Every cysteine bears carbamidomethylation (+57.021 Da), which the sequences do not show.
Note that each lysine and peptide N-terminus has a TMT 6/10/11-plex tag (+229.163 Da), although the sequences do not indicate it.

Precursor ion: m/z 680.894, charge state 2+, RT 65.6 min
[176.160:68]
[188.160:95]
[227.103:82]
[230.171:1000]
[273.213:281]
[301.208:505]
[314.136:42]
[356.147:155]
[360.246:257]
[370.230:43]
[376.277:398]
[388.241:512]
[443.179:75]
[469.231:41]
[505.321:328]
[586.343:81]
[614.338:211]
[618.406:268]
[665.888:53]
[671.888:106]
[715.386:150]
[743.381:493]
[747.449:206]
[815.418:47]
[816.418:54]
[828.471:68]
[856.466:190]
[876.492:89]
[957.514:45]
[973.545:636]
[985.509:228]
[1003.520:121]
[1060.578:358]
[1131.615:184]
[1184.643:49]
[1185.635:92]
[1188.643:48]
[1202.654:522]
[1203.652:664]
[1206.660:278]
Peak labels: y1 +K = 376.277, y2 +E = 505.321, y3 +I = 618.406, y4 +E = 747.449, y5 +E = 876.492, y6 +P = 973.545, y7 +S = 1060.578, b1 +A = 301.208, b2 +S = 388.241, b4 +PE = 614.338, b5 +E = 743.381, b6 +I = 856.466, b7 +E = 985.509, b2-18 = 370.230, a1 = 273.213, a2 = 360.246, a4 = 586.343, a5 = 715.386, a6 = 828.471, a7 = 957.514, p-18^2 = 671.888, PE internal = 227.103, SPE internal = 314.136, PEE internal = 356.147, SPEE internal = 443.179, PEEI internal = 469.231, cleaved tag = 230.171
Possible sequences:
1. ASPEEIEK | high
Theoretical neutral mass: 1359.7651 Da
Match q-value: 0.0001
Source protein: RNA binding S1 domain protein (Dhaf_2903, B8FYK3)
Protein positions: 239-246
Taxon: Desulfitobacterium hafniense
Order not shown by the fragments: none

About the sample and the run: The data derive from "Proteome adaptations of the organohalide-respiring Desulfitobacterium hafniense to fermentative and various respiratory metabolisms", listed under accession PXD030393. The sample derives from Desulfitobacterium hafniense DCB-2. Experimental condition: strain: DCB-2; material: cells; extract: OFF-Gel peptide fraction; fraction: 01. Enzymatic digestion was performed using trypsin. Fragmentation: HCD; instrument: Orbitrap Fusion Lumos.